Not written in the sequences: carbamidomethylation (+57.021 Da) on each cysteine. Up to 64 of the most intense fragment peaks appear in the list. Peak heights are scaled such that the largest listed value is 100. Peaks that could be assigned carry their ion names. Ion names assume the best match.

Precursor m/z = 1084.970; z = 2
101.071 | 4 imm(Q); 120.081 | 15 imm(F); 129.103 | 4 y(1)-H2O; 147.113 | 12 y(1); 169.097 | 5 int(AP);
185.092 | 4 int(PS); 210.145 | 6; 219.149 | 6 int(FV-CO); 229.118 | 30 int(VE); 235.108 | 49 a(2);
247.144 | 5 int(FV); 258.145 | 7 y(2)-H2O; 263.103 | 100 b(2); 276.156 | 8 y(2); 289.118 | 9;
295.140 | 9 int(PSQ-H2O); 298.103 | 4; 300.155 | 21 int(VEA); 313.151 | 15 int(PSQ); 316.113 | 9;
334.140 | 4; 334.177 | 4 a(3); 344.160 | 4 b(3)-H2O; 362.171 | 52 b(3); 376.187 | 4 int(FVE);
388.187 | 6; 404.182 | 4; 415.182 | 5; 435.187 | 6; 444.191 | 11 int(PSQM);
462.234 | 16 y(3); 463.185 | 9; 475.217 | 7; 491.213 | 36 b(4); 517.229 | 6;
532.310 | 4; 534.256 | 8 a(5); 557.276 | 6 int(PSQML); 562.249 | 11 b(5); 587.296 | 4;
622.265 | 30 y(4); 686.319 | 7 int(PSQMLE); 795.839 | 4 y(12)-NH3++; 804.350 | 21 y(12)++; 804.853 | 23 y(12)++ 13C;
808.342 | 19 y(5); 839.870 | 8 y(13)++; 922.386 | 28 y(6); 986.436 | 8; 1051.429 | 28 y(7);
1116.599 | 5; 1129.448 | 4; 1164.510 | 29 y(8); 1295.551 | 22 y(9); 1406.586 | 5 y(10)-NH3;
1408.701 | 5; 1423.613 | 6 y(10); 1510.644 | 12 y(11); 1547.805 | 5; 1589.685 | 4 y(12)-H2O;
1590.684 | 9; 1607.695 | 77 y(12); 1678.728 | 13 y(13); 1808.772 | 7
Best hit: DFVEAPSQMLENWCWEK 99%
Modified residues: only the fixed ones
Molecular formula: C97H137N23O30S2
Calculated monoisotopic mass: 2167.9343 Da
Bond coverage: 15 of 16
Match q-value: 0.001
Neutral mass: 2167.925 Da

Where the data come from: Digest: trypsin. The data come from Q Exactive HF.